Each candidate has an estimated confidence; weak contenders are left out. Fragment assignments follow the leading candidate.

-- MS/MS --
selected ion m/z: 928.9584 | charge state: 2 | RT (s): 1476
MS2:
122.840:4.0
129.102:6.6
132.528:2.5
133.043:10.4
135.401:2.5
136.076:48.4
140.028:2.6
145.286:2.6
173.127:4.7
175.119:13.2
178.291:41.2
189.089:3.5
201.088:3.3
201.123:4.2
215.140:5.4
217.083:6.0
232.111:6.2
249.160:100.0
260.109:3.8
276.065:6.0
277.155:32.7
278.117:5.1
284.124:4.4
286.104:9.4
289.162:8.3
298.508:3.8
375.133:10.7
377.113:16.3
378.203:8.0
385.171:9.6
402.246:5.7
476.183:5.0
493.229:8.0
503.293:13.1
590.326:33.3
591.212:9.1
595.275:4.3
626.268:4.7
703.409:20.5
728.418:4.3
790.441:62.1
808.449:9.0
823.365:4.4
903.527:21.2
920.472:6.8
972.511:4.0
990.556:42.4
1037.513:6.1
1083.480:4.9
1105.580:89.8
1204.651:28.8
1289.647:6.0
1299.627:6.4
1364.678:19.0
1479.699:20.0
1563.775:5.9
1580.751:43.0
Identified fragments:
ion	m/z
y1 +R	175.119
y2 +N	289.162
y3 +L	402.246
y4 +T	503.293
y5 +S	590.326
y6 +L	703.409
y7 +S	790.441
y8 +L	903.527
y9 +S	990.556
y10 +D	1105.580
y11 +V	1204.651
y12 +C(cam)	1364.678
y13 +D	1479.699
y14 +T	1580.751
b2 +YI	277.155
b3 +T	378.203
b4 +D	493.229
a2	249.160
int SL-CO	173.127
int ST	189.089
int SL	201.123
int IT	215.140
int TD	217.083
int C(cam)V-CO	232.111
int C(cam)V	260.109
int DC(cam)	276.065
int DC(cam)V	375.133
int TDC(cam)	377.113
int TDC(cam)V	476.183
imm(C(cam))	133.043
imm(Y)	136.076
Candidate sequences:
* YITDC(cam)VDSLSLSTLNR (99%)
Calculated monoisotopic mass: 1855.8986 Da
Bond coverage: 14 of 15
From protein: Zinc finger MYND domain-containing protein 10 (Zmynd10, Q99ML0)
Location: 193-208
Measured neutral mass: 1855.902 Da

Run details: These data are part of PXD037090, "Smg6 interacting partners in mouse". The specimen is from Mus musculus. Sample details: material: chromatoid body from testis; genotype: Smg6 germ-cell conditional knockout (Ngn3-Cre); extract: DDX4 immunoprecipitation (chromatoid body isolation). Protease used: trypsin. Fragment spectra were generated by HCD and measured on LTQ Orbitrap Elite.